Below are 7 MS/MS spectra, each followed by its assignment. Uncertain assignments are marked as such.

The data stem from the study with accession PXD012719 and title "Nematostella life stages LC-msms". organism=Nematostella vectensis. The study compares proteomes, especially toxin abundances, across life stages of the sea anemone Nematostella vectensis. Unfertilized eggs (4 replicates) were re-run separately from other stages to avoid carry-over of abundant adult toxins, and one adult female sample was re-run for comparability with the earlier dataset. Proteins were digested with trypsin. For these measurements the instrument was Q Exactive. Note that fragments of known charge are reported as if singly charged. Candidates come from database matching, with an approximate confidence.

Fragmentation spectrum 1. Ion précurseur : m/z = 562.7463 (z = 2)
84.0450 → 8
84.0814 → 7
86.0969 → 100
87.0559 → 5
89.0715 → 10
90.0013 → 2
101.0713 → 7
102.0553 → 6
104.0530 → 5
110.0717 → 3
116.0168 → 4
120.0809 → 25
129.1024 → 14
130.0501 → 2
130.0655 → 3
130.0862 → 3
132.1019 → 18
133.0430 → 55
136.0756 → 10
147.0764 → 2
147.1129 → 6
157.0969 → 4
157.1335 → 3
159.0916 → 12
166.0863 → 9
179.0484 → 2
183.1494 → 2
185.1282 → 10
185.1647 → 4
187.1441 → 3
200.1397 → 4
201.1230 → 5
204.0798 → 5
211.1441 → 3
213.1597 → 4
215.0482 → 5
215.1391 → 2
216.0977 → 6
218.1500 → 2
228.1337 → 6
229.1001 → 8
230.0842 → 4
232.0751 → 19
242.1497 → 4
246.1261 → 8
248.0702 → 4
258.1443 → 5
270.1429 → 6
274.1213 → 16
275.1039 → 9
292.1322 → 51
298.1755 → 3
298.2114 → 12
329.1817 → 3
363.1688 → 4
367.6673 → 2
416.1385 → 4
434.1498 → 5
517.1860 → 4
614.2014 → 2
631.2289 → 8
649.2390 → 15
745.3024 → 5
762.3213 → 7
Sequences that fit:
- C(cam)SWTNIAC(cam)L: 0.99
Mods: carbamidomethylation on C1 and carbamidomethylation on C8; Bonds covered: 6 of 8; Source protein: Peptidase A1 domain-containing protein (NEMVEDRAFT_v1g81470, A7RH56)
Annotation:
84.0450 → 8 = none
84.0814 → 7 = none
86.0969 → 100 = L/I immonium
87.0559 → 5 = N immonium
89.0715 → 10 = none
90.0013 → 2 = none
101.0713 → 7 = none
102.0553 → 6 = none
104.0530 → 5 = none
110.0717 → 3 = none
116.0168 → 4 = none
120.0809 → 25 = none
129.1024 → 14 = none
130.0501 → 2 = none
130.0655 → 3 = none
130.0862 → 3 = none
132.1019 → 18 = y1
133.0430 → 55 = a1
136.0756 → 10 = none
147.0764 → 2 = none
147.1129 → 6 = none
157.0969 → 4 = none
157.1335 → 3 = internal-IA-CO
159.0916 → 12 = W immonium
166.0863 → 9 = none
179.0484 → 2 = none
183.1494 → 2 = none
185.1282 → 10 = internal-IA
185.1647 → 4 = none
187.1441 → 3 = none
200.1397 → 4 = internal-NI-CO
201.1230 → 5 = none
204.0798 → 5 = internal-AC(cam)-CO
211.1441 → 3 = none
213.1597 → 4 = none
215.0482 → 5 = none
215.1391 → 2 = none
216.0977 → 6 = internal-TN
218.1500 → 2 = none
228.1337 → 6 = internal-NI
229.1001 → 8 = none
230.0842 → 4 = none
232.0751 → 19 = internal-AC(cam)
242.1497 → 4 = none
246.1261 → 8 = none
248.0702 → 4 = b2
258.1443 → 5 = none
270.1429 → 6 = none
274.1213 → 16 = y2-H2O
275.1039 → 9 = none
292.1322 → 51 = y2
298.1755 → 3 = none
298.2114 → 12 = none
329.1817 → 3 = internal-TNI
363.1688 → 4 = y3
367.6673 → 2 = none
416.1385 → 4 = b3-H2O
434.1498 → 5 = b3
517.1860 → 4 = b4-H2O
614.2014 → 2 = none
631.2289 → 8 = b5-H2O
649.2390 → 15 = b5
745.3024 → 5 = b6-NH3
762.3213 → 7 = b6

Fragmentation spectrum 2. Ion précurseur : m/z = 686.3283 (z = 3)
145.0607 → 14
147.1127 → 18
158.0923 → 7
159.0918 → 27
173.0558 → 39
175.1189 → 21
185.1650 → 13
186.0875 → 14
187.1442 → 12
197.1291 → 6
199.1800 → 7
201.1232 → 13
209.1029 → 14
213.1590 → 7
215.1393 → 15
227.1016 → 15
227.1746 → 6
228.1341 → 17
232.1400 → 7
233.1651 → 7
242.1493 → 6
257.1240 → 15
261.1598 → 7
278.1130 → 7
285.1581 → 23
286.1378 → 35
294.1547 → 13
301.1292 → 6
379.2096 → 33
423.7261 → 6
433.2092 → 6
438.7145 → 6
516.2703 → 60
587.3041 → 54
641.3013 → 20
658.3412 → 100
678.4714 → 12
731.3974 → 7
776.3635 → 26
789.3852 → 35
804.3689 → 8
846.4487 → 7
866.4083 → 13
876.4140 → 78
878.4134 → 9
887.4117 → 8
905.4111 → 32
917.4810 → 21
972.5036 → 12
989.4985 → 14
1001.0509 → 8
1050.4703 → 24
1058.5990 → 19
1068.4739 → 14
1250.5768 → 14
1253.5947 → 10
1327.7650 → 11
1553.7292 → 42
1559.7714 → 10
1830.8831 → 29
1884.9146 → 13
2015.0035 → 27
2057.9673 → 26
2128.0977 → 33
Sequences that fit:
- (carb)-ELFAHYTYLSMAAHFGR: 0.90
Mods: carbamylation on the N-terminus; Bonds covered: 16 of 16; Source protein: Ferritin (NEMVEDRAFT_v1g208427, A7S8I5)
Annotation:
145.0607 → 14 = a1
147.1127 → 18 = none
158.0923 → 7 = y1-NH3
159.0918 → 27 = none
173.0558 → 39 = b1
175.1189 → 21 = y1
185.1650 → 13 = none
186.0875 → 14 = none
187.1442 → 12 = none
197.1291 → 6 = none
199.1800 → 7 = none
201.1232 → 13 = internal-LS
209.1029 → 14 = internal-AH
213.1590 → 7 = none
215.1393 → 15 = none
227.1016 → 15 = none
227.1746 → 6 = none
228.1341 → 17 = none
232.1400 → 7 = y2
233.1651 → 7 = internal-LF-CO
242.1493 → 6 = none
257.1240 → 15 = none
261.1598 → 7 = internal-LF
278.1130 → 7 = none
285.1581 → 23 = none
286.1378 → 35 = b2
294.1547 → 13 = y5++
301.1292 → 6 = internal-HY
379.2096 → 33 = y3
423.7261 → 6 = none
433.2092 → 6 = b3
438.7145 → 6 = y8++
516.2703 → 60 = y4
587.3041 → 54 = y5
641.3013 → 20 = b5
658.3412 → 100 = y6
678.4714 → 12 = none
731.3974 → 7 = none
776.3635 → 26 = none
789.3852 → 35 = y7
804.3689 → 8 = b6
846.4487 → 7 = none
866.4083 → 13 = none
876.4140 → 78 = y8
878.4134 → 9 = none
887.4117 → 8 = b7-H2O
905.4111 → 32 = b7
917.4810 → 21 = none
972.5036 → 12 = none
989.4985 → 14 = y9
1001.0509 → 8 = none
1050.4703 → 24 = b8-H2O
1058.5990 → 19 = none
1068.4739 → 14 = b8
1250.5768 → 14 = b10-H2O
1253.5947 → 10 = y11
1327.7650 → 11 = none
1553.7292 → 42 = y13
1559.7714 → 10 = none
1830.8831 → 29 = none
1884.9146 → 13 = y16
2015.0035 → 27 = none
2057.9673 → 26 = none
2128.0977 → 33 = none

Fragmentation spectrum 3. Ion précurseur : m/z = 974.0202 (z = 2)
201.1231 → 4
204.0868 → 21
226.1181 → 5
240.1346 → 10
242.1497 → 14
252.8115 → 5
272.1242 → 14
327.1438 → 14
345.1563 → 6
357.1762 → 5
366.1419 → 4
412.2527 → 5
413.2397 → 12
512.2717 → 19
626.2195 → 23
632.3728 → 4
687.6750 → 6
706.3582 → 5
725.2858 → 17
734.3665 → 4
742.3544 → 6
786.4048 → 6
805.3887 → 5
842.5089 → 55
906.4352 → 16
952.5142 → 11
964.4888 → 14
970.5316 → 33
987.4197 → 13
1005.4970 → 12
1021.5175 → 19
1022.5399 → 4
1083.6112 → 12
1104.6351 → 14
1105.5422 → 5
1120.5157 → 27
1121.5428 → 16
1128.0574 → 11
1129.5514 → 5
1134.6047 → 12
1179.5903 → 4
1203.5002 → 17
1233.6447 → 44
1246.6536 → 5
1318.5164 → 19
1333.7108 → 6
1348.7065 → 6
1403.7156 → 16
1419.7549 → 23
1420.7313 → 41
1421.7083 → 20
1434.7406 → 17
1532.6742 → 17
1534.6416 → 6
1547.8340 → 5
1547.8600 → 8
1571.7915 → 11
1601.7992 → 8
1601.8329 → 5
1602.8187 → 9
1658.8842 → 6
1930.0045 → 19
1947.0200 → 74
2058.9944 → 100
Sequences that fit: no confident match

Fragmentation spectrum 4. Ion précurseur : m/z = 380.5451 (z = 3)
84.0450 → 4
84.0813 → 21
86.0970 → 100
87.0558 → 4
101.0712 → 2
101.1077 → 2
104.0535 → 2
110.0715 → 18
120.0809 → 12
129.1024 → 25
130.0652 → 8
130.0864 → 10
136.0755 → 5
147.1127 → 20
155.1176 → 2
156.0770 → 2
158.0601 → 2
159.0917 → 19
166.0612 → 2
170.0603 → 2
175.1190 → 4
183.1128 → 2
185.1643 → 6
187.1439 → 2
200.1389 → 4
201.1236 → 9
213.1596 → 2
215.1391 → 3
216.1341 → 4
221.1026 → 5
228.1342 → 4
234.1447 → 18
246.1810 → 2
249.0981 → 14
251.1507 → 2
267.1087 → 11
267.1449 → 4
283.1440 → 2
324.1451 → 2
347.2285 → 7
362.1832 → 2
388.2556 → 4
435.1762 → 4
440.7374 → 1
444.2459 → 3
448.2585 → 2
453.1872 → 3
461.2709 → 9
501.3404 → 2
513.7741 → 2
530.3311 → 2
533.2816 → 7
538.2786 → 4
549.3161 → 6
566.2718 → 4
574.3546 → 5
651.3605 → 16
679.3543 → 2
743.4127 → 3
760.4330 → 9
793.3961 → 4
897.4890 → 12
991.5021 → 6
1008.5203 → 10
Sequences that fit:
- LEHWLNLSK: 0.99
Mods: none; Bonds covered: 8 of 8; Source protein: phosphoenolpyruvate carboxykinase (GTP) (NEMVEDRAFT_v1g166166, A7S416)
Annotation:
84.0450 → 4 = E-H2O immonium
84.0813 → 21 = K-NH3 immonium
86.0970 → 100 = L/I immonium
87.0558 → 4 = N immonium
101.0712 → 2 = none
101.1077 → 2 = K immonium
104.0535 → 2 = none
110.0715 → 18 = H immonium
120.0809 → 12 = none
129.1024 → 25 = y1-H2O
130.0652 → 8 = none
130.0864 → 10 = y1-NH3
136.0755 → 5 = none
147.1127 → 20 = y1
155.1176 → 2 = none
156.0770 → 2 = none
158.0601 → 2 = none
159.0917 → 19 = W immonium
166.0612 → 2 = none
170.0603 → 2 = none
175.1190 → 4 = none
183.1128 → 2 = internal-LS-H2O
185.1643 → 6 = none
187.1439 → 2 = none
200.1389 → 4 = internal-LN-CO
201.1236 → 9 = internal-LS
213.1596 → 2 = none
215.1391 → 3 = a2
216.1341 → 4 = y2-H2O
221.1026 → 5 = none
228.1342 → 4 = internal-LN
234.1447 → 18 = y2
246.1810 → 2 = none
249.0981 → 14 = internal-EH-H2O
251.1507 → 2 = none
267.1087 → 11 = internal-EH
267.1449 → 4 = none
283.1440 → 2 = none
324.1451 → 2 = internal-HW
347.2285 → 7 = y3
362.1832 → 2 = b3-H2O
388.2556 → 4 = none
435.1762 → 4 = internal-EHW-H2O
440.7374 → 1 = y7-NH3++
444.2459 → 3 = y4-NH3
448.2585 → 2 = none
453.1872 → 3 = internal-EHW
461.2709 → 9 = y4
501.3404 → 2 = none
513.7741 → 2 = y8++
530.3311 → 2 = none
533.2816 → 7 = none
538.2786 → 4 = a4
549.3161 → 6 = none
566.2718 → 4 = b4
574.3546 → 5 = y5
651.3605 → 16 = a5
679.3543 → 2 = b5
743.4127 → 3 = y6-NH3
760.4330 → 9 = y6
793.3961 → 4 = b6
897.4890 → 12 = y7
991.5021 → 6 = none
1008.5203 → 10 = y8-H2O

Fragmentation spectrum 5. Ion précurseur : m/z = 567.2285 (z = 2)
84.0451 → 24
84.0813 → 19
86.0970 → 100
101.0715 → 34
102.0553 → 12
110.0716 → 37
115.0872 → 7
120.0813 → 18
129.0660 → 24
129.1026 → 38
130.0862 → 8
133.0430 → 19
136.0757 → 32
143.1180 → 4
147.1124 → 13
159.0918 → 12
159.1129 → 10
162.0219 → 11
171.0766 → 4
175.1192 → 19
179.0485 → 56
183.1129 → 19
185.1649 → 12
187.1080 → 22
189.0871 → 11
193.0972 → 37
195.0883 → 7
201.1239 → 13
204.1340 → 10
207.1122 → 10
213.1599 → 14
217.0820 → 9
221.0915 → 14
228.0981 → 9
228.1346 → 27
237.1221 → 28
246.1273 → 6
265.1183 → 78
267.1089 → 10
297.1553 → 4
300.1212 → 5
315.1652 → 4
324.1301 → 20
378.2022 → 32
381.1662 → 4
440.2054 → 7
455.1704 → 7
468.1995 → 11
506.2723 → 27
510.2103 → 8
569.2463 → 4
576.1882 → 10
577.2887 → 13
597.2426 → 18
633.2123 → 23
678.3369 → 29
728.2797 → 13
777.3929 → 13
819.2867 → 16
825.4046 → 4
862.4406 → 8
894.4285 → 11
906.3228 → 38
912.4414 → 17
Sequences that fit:
- GAVSWGHEMC(cam): 0.99
Mods: carbamidomethylation on C10; Bonds covered: 6 of 9; Source protein: Peptidase S1 domain-containing protein (NEMVEDRAFT_v1g26281, A7S377)
Annotation:
84.0451 → 24 = E-H2O immonium
84.0813 → 19 = none
86.0970 → 100 = none
101.0715 → 34 = a2
102.0553 → 12 = E immonium
110.0716 → 37 = H immonium
115.0872 → 7 = none
120.0813 → 18 = none
129.0660 → 24 = b2
129.1026 → 38 = none
130.0862 → 8 = none
133.0430 → 19 = C(cam) immonium
136.0757 → 32 = none
143.1180 → 4 = none
147.1124 → 13 = none
159.0918 → 12 = W immonium
159.1129 → 10 = none
162.0219 → 11 = none
171.0766 → 4 = none
175.1192 → 19 = none
179.0485 → 56 = y1
183.1129 → 19 = none
185.1649 → 12 = none
187.1080 → 22 = none
189.0871 → 11 = none
193.0972 → 37 = none
195.0883 → 7 = none
201.1239 → 13 = none
204.1340 → 10 = none
207.1122 → 10 = none
213.1599 → 14 = none
217.0820 → 9 = none
221.0915 → 14 = none
228.0981 → 9 = none
228.1346 → 27 = b3
237.1221 → 28 = none
246.1273 → 6 = none
265.1183 → 78 = none
267.1089 → 10 = none
297.1553 → 4 = b4-H2O
300.1212 → 5 = none
315.1652 → 4 = b4
324.1301 → 20 = internal-GHE
378.2022 → 32 = none
381.1662 → 4 = internal-WGH
440.2054 → 7 = none
455.1704 → 7 = internal-GHEM
468.1995 → 11 = internal-SWGH
506.2723 → 27 = none
510.2103 → 8 = internal-WGHE
569.2463 → 4 = none
576.1882 → 10 = y4
577.2887 → 13 = none
597.2426 → 18 = none
633.2123 → 23 = y5
678.3369 → 29 = none
728.2797 → 13 = none
777.3929 → 13 = none
819.2867 → 16 = y6
825.4046 → 4 = none
862.4406 → 8 = none
894.4285 → 11 = none
906.3228 → 38 = y7
912.4414 → 17 = none

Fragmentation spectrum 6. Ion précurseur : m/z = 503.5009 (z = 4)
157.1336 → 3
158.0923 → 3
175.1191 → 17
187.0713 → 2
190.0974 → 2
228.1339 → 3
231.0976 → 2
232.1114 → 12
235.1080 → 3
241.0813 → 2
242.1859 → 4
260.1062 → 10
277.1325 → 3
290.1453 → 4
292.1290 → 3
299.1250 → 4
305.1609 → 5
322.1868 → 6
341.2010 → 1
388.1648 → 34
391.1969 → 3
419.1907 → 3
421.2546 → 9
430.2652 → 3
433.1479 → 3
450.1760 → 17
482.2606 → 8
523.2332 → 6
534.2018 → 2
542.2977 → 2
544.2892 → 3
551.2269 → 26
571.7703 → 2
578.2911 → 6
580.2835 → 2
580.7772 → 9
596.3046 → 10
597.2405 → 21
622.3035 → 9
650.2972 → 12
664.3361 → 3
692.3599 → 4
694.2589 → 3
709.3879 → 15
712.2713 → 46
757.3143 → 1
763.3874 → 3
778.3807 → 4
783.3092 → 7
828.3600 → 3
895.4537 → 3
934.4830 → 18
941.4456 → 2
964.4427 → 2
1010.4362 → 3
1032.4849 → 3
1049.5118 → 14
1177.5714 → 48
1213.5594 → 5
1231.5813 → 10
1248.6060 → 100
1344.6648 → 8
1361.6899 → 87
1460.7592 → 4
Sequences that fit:
- C(cam)VQYVLAQDRNNEVFR: 0.99
Mods: carbamidomethylation on C1; Bonds covered: 13 of 15; Source protein: Vitellogenin (NEMVEDRAFT_v1g205229, A7S177)
Annotation:
157.1336 → 3 = none
158.0923 → 3 = y1-NH3
175.1191 → 17 = y1
187.0713 → 2 = none
190.0974 → 2 = none
228.1339 → 3 = internal-VQ
231.0976 → 2 = none
232.1114 → 12 = a2
235.1080 → 3 = none
241.0813 → 2 = none
242.1859 → 4 = none
260.1062 → 10 = b2
277.1325 → 3 = none
290.1453 → 4 = none
292.1290 → 3 = internal-QY
299.1250 → 4 = none
305.1609 → 5 = y2-NH3
322.1868 → 6 = y2
341.2010 → 1 = none
388.1648 → 34 = b3
391.1969 → 3 = internal-VQY
419.1907 → 3 = none
421.2546 → 9 = y3
430.2652 → 3 = none
433.1479 → 3 = none
450.1760 → 17 = none
482.2606 → 8 = none
523.2332 → 6 = a4
534.2018 → 2 = b4-NH3
542.2977 → 2 = none
544.2892 → 3 = none
551.2269 → 26 = b4
571.7703 → 2 = none
578.2911 → 6 = none
580.2835 → 2 = y9-H2O++
580.7772 → 9 = y9-NH3++
596.3046 → 10 = none
597.2405 → 21 = none
622.3035 → 9 = a5
650.2972 → 12 = b5
664.3361 → 3 = y5
692.3599 → 4 = none
694.2589 → 3 = none
709.3879 → 15 = none
712.2713 → 46 = none
757.3143 → 1 = none
763.3874 → 3 = b6
778.3807 → 4 = y6
783.3092 → 7 = none
828.3600 → 3 = none
895.4537 → 3 = none
934.4830 → 18 = y7
941.4456 → 2 = none
964.4427 → 2 = none
1010.4362 → 3 = none
1032.4849 → 3 = y8-NH3
1049.5118 → 14 = y8
1177.5714 → 48 = y9
1213.5594 → 5 = none
1231.5813 → 10 = y10-NH3
1248.6060 → 100 = y10
1344.6648 → 8 = y11-NH3
1361.6899 → 87 = y11
1460.7592 → 4 = y12

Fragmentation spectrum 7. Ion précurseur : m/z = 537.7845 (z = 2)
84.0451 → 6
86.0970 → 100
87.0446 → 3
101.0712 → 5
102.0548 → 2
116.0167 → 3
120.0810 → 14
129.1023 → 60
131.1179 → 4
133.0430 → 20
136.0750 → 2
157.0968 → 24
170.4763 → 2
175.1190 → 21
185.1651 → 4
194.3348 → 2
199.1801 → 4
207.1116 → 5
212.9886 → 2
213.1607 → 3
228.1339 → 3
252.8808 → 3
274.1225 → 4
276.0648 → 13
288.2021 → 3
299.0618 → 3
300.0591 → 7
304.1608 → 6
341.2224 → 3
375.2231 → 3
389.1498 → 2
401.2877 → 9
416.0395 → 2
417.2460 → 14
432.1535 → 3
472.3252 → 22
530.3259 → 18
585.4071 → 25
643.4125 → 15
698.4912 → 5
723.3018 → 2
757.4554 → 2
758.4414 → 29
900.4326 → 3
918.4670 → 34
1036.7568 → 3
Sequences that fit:
- (carb)-IC(cam)DLLLER: 0.90
Mods: carbamylation on the N-terminus and carbamidomethylation on C2; Bonds covered: 7 of 7; Source protein: Uncharacterized protein (NEMVEDRAFT_v1g246312, A7SN52)
Annotation:
84.0451 → 6 = E-H2O immonium
86.0970 → 100 = L/I immonium
87.0446 → 3 = none
101.0712 → 5 = none
102.0548 → 2 = E immonium
116.0167 → 3 = none
120.0810 → 14 = none
129.1023 → 60 = a1
131.1179 → 4 = none
133.0430 → 20 = C(cam) immonium
136.0750 → 2 = none
157.0968 → 24 = b1
170.4763 → 2 = none
175.1190 → 21 = y1
185.1651 → 4 = none
194.3348 → 2 = none
199.1801 → 4 = none
207.1116 → 5 = none
212.9886 → 2 = none
213.1607 → 3 = none
228.1339 → 3 = none
252.8808 → 3 = none
274.1225 → 4 = none
276.0648 → 13 = internal-C(cam)D
288.2021 → 3 = none
299.0618 → 3 = none
300.0591 → 7 = none
304.1608 → 6 = y2
341.2224 → 3 = none
375.2231 → 3 = none
389.1498 → 2 = internal-C(cam)DL
401.2877 → 9 = none
416.0395 → 2 = none
417.2460 → 14 = y3
432.1535 → 3 = b3
472.3252 → 22 = none
530.3259 → 18 = y4
585.4071 → 25 = none
643.4125 → 15 = y5
698.4912 → 5 = none
723.3018 → 2 = none
757.4554 → 2 = none
758.4414 → 29 = y6
900.4326 → 3 = b7
918.4670 → 34 = y7
1036.7568 → 3 = none